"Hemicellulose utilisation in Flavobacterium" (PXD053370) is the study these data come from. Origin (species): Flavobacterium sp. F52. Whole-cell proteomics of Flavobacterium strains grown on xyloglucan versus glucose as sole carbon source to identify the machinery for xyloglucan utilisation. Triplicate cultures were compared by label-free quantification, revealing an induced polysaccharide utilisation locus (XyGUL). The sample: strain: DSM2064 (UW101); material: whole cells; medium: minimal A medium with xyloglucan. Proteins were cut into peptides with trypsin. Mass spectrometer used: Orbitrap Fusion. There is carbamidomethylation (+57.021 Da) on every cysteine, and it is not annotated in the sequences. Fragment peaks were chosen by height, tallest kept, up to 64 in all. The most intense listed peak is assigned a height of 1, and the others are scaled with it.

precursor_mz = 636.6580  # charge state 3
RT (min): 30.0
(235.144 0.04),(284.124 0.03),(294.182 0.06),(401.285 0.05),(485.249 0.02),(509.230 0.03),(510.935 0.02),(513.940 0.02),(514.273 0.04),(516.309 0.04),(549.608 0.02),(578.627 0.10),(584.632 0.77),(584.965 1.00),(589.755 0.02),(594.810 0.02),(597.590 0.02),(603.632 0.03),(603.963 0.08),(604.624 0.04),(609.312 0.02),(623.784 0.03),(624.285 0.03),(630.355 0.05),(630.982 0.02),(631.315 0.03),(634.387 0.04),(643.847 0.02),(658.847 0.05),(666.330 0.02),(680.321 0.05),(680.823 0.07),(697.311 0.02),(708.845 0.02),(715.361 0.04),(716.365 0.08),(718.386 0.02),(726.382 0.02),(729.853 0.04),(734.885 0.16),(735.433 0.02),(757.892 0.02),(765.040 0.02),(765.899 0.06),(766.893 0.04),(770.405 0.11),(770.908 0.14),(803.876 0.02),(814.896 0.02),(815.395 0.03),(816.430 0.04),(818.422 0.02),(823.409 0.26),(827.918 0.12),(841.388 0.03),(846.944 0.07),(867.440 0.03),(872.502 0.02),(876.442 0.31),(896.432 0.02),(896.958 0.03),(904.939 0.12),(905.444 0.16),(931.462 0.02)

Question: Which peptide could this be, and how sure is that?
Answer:
1) VYDVDKEKDWNDILR (probable)

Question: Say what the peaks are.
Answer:
  235.144 a2
  401.285 y3
  510.935 y12(3+)
  516.309 y4
  594.810 y9(2+)
  603.632 y14(3+)
  630.355 y5
  630.982 precursor-NH3(3+)
  631.315 precursor-NH3(3+) iso1
  658.847 y10(2+)
  716.365 y11(2+)
  765.899 y12(2+)
  814.896 y13-NH3(2+)
  815.395 y13-NH3(2+) iso1
  816.430 y6
  823.409 y13(2+)
  896.432 y14-NH3(2+)
  904.939 y14(2+)
  905.444 y14(2+) iso1
  931.462 y7